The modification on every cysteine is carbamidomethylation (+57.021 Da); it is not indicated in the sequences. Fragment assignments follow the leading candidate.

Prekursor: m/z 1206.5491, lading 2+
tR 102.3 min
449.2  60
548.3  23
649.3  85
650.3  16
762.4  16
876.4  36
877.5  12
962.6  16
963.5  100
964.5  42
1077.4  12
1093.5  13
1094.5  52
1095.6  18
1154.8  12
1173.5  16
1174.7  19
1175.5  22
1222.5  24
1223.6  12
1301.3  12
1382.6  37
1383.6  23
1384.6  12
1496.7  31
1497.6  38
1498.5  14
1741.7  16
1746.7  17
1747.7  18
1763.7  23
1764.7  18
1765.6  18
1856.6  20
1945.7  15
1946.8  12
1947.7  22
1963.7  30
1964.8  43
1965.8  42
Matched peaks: 449.2 [y3], 548.3 [y4], 649.3 [y5], 650.3 [y5 M+1], 762.4 [y6], 876.4 [y7], 877.5 [y7 M+1], 963.5 [y8], 964.5 [y8 M+1], 1077.4 [y9-NH3], 1093.5 [y18^2], 1094.5 [y9], 1095.6 [y9 M+1], 1222.5 [y10], 1223.6 [y10 M+1], 1382.6 [y11], 1383.6 [y11 M+1], 1496.7 [y12], 1741.7 [y14], 1746.7 [b15-NH3], 1747.7 [b15-NH3 M+1], 1763.7 [b15], 1764.7 [b15 M+1], 1856.6 [y15], 1963.7 [b17], 1964.8 [b17 M+1]
Rank 1: LIEAEDNMNCQMSNITVTYR(+10)
Match probability: 99%
Alternatives: none found
PTMs: a heavy SILAC label on R20
Elemental formula: C92[13C]6H160N24[15N]4O36S3
Precursor error: +1.7 ppm
Share of listed intensity explained: 75%
Protein: Small nuclear ribonucleoprotein Sm D3 (SNRPD3, P62318)
Location: 32-51
Precursor neutral mass: 2411.084 Da
Stretches of unproven order: E3-E5, N7-M8, T18-R20

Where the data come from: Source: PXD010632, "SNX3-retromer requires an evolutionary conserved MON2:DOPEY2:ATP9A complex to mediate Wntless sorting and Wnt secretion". Source species: Homo sapiens. The proteins were cleaved with trypsin. Precursors were fragmented using CID; instrument: LTQ Orbitrap Velos. Fragment tolerance: 0.5 m/z.